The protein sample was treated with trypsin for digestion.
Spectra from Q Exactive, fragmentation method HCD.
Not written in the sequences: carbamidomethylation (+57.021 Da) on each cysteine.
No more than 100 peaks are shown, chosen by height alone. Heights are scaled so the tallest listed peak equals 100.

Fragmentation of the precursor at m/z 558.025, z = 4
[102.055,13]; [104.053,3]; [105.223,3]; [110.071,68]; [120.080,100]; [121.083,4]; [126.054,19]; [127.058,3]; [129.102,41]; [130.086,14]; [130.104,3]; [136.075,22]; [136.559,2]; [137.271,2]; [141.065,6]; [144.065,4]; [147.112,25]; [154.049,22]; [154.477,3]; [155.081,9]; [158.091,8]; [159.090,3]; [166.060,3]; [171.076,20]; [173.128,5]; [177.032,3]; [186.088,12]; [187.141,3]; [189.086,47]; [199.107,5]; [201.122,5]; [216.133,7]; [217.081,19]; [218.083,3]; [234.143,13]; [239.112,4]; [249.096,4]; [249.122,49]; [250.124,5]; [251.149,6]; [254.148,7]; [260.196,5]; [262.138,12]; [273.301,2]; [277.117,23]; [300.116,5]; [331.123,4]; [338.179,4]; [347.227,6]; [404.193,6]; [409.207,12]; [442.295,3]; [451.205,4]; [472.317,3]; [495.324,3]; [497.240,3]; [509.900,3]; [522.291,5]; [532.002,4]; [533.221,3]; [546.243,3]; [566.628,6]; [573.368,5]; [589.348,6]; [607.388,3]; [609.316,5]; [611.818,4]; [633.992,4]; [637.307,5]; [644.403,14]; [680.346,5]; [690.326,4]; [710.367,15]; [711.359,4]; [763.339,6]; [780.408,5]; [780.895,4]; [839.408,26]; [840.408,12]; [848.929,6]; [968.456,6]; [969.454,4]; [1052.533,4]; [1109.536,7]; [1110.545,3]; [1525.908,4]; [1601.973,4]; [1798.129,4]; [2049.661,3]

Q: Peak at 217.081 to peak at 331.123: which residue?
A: Taking the difference yields 114.042, in agreement with asparagine (N), residue mass 114.043.

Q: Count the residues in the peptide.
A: The peptide is 19 residues long.

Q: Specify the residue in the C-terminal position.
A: Lysine (K)

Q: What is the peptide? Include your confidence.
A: SENAMHTVHLGYYHELLSK
Confidence: high

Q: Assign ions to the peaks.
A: 147.112 is y1+ | 234.143 is y2+ | 347.227 is y3+ | 589.348 is y5+ | 1052.533 is y8+ | 1109.536 is y9+ | 611.818 is y10++ | 680.346 is y11++ | 780.408 is y13++ | 848.929 is y14++ | 217.081 is b2+ | 331.123 is b3+ | 129.102 is y1-H2O+ | 130.086 is y1-NH3+ | 216.133 is y2-H2O+ | 442.295 is y4-H2O+ | 189.086 is a2+ | 338.179 is internal HTV | 102.055 is imm. E | 104.053 is imm. M | 110.071 is imm. H | 136.075 is imm. Y | 130.104 is y1-H2O+ isotope | 218.083 is b2+ isotope | 1110.545 is y9+ isotope

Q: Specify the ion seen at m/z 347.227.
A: m/z 347.227 represents y3+, namely the last 3 residues (LSK), charge 1+.

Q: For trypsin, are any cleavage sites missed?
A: No missed cleavages.

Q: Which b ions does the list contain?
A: b2 and b3.